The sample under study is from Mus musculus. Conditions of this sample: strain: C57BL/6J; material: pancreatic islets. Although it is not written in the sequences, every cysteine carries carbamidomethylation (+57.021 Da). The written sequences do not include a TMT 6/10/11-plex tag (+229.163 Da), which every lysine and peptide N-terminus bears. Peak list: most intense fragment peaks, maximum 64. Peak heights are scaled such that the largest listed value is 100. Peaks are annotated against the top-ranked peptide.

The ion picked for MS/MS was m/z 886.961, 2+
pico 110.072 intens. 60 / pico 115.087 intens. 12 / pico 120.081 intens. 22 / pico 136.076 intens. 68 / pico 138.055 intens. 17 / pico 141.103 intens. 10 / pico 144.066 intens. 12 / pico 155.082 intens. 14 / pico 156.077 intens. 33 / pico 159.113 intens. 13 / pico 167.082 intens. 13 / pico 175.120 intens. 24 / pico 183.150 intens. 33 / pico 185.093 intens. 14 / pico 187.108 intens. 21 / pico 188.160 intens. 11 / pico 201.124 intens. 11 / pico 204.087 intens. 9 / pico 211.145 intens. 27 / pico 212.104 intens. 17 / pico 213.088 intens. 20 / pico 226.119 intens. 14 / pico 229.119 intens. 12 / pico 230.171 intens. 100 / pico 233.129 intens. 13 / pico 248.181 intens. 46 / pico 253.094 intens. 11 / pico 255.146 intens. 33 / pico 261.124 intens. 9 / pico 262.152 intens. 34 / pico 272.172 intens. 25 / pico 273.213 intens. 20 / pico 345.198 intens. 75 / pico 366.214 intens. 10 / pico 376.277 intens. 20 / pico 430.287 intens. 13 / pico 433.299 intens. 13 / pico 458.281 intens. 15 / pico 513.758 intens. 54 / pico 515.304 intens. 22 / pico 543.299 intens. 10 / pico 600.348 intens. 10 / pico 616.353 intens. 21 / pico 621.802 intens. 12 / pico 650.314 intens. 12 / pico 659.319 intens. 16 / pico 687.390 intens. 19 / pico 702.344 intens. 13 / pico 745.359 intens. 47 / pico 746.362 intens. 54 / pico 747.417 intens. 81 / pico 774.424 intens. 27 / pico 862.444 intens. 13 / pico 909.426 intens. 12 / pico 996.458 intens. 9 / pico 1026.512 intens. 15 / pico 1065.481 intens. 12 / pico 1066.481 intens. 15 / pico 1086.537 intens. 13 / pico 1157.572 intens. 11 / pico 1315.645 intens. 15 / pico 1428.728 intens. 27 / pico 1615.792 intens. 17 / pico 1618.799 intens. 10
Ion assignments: 175.120 = y1+; 272.172 = y2+; 600.348 = y6+; 747.417 = y7+; 862.444 = y8+; 1086.537 = y10+; 1157.572 = y11+; 1315.645 = y13+; 1428.728 = y14+; 345.198 = b1+; 458.281 = b2+; 515.304 = b3+; 616.353 = b4+; 687.390 = b5+; 774.424 = b6+; 1026.512 = b8+; 513.758 = b8++; 659.319 = b11++; 255.146 = y2-NH3+; 621.802 = b10-H2O++; 650.314 = b11-H2O++; 430.287 = a2+; 183.150 = int(LP-CO); 211.145 = int(LP); 253.094 = int(HN[+0.9840]); 110.072 = immonium H; 120.081 = immonium F; 230.171 = whole tag
Leading candidate: DLGTASHN[+0.9840]FSGALPR [99%]
Chemical formula: C74[13C]4H122N21[15N]O25
Calculated mass: 1771.9056 Da
Intensity explained: 54%
Protein match: Pseudokinase FAM20A (Fam20a, Q8CID3)
Location: 63-77
Precursor neutral mass: 1771.907 Da